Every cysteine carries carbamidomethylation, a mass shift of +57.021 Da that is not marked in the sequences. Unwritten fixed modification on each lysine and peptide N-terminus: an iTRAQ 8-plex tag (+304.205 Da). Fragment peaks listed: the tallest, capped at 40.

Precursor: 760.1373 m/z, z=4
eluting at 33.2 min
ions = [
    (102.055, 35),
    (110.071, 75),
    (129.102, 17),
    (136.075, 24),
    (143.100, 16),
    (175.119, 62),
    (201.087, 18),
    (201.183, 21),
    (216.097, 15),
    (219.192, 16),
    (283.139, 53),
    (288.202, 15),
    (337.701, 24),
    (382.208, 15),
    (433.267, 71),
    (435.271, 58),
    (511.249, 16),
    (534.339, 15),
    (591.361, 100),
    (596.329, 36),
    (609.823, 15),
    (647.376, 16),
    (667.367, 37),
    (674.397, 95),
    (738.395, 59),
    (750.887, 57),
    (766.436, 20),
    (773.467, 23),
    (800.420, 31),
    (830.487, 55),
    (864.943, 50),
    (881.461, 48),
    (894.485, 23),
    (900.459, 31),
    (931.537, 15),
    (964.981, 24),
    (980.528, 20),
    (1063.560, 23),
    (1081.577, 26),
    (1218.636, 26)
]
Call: QYAVDVTHPGQVEAENTGVM(ox)GVFLR
Match probability: 99%
Modifications: oxidation on M20
Calculated mass: 3036.5282 Da
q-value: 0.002
From protein: Probable phosphoketolase (MAE_34870, B0JMM4)
Position in protein: 392-416
Protein's organism: Microcystis aeruginosa
Neutral mass: 3036.520 Da
Residues the ladder does not order: P9-Q11, N16-T17, G18-V19
Peak assignments:
- 591.361: y5
- 674.397: y6-CH4SO
- 110.071: immonium H
- 433.267: b1
- 175.119: y1
- 738.395: y6
- 435.271: y3
- 750.887: b11 2+
- 830.487: y8-CH4SO
- 283.139: internal-PGQ
- 864.943: b13 2+
- 881.461: b5
- 667.367: b3
- 596.329: b2
- 102.055: immonium E
- 800.420: b12 2+
- 900.459: b14 2+
- 1081.577: b7
- 1218.636: b8
- 136.075: immonium Y
- 964.981: b15 2+
- 894.485: y8
- 1063.560: b7-H2O
- 773.467: y7-CH4SO
- 980.528: b6
- 766.436: b4
- 201.087: internal-EA
- 511.249: internal-PGQVE
- 382.208: internal-PGQV
- 931.537: y9-CH4SO
- 216.097: internal-NT
- 609.823: b8 2+
- 534.339: y4
- 288.202: y2

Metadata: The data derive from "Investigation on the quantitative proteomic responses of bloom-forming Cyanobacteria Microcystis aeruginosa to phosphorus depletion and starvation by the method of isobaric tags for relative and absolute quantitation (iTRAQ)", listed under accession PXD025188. Derived from Microcystis aeruginosa. Experimental condition: strain: FACHB-905; material: cells; medium: BG-11 with varied phosphorus; time: 7 days; mixed conditions: phosphorus 5.4 mg/L (2 replicates), 0.054 mg/L (3 replicates), 0 mg/L (3 replicates); fraction: SCX fraction 8. For digestion, trypsin was used. Mass spectrometer Q Exactive HF, fragmentation HCD.